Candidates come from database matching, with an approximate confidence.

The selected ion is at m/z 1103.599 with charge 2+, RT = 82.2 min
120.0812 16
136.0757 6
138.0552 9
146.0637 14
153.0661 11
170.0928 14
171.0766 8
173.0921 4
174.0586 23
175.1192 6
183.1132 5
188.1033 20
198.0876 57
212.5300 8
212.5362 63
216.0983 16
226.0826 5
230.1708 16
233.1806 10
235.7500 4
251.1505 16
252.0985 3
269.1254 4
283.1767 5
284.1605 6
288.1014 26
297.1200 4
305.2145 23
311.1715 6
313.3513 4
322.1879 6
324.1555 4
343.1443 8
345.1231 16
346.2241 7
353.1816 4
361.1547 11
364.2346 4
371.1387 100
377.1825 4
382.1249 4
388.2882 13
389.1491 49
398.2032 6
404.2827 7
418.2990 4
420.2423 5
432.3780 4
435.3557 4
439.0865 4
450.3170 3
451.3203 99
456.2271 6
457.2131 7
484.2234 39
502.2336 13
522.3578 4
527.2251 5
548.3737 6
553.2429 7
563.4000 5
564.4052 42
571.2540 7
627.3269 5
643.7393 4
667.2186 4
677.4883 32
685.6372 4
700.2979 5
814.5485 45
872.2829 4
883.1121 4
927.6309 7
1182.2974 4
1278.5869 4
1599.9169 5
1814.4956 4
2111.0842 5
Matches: {"[+42.0106]-MNTLSEANGTFAIHLLK[+304.2071]": "99%"}
Modified residues: acetylation on the N-terminus and a TMTpro tag on K17
Molecular formula: C92[13C]7H161N23[15N]2O29S
Calculated mass: 2205.1788 Da
Intensity explained: 64%
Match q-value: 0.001
Measured neutral mass: 2205.183 Da
Order not shown by the fragments: S5-A12
Peaks accounted for:
451.3203 → y(1)+
564.4052 → y(2)+
677.4883 → y(3)+
814.5485 → y(4)+
927.6309 → y(5)+
174.0586 → b(1)+
288.1014 → b(2)+
389.1491 → b(3)+
502.2336 → b(4)+
1599.9169 → y(12)-H2O+
371.1387 → b(3)-H2O+
484.2234 → b(4)-H2O+
571.2540 → b(5)-H2O+
700.2979 → b(6)-H2O+
146.0637 → a(1)+
361.1547 → a(3)+
188.1033 → int. NT-CO
198.0876 → int. NT-H2O
216.0983 → int. NT
251.1505 → int. IH
322.1879 → int. AIH
364.2346 → int. IHL
377.1825 → int. GTFA
120.0812 → F immonium
305.2145 → intact tag

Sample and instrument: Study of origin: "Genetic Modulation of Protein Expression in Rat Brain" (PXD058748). Origin (species): Rattus norvegicus. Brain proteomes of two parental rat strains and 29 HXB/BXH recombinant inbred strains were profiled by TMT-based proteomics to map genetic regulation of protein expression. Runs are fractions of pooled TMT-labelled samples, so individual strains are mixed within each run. Experimental condition: material: whole brain. The protein sample was treated with trypsin for digestion. Recorded with HCD fragmentation (instrument: Orbitrap Fusion).